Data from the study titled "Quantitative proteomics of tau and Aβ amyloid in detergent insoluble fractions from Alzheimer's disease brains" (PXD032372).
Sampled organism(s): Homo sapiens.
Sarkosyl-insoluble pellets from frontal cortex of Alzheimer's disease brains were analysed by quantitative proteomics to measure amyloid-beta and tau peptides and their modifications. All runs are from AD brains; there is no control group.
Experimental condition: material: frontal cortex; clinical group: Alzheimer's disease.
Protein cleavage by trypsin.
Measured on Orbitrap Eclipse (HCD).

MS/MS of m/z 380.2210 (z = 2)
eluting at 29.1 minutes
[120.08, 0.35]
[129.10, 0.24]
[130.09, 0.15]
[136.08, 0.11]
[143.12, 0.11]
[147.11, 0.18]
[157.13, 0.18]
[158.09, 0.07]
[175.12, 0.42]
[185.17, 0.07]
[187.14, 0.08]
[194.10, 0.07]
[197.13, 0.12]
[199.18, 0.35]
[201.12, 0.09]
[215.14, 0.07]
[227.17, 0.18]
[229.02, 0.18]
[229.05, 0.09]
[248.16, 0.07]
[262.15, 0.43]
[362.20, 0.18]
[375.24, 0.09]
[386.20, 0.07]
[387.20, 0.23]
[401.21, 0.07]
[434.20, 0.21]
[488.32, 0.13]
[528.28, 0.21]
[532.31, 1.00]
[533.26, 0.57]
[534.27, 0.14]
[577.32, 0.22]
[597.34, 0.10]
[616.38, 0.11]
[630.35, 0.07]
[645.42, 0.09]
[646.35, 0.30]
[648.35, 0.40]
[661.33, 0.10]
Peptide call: ILVGDSR (high) / LLVGDSR (very low)
Calculated mass: 758.4287 Da
Mass error: -1.6 ppm
Intensity explained: 32%
Backbone bonds with an ion: 5 of 6
Neutral mass: 758.427 Da
Peaks accounted for (best match):
mz,ion
175.12,y1
262.15,y2
434.20,y4
533.26,y5
646.35,y6
227.17,b2
158.09,y1-NH3
199.18,a2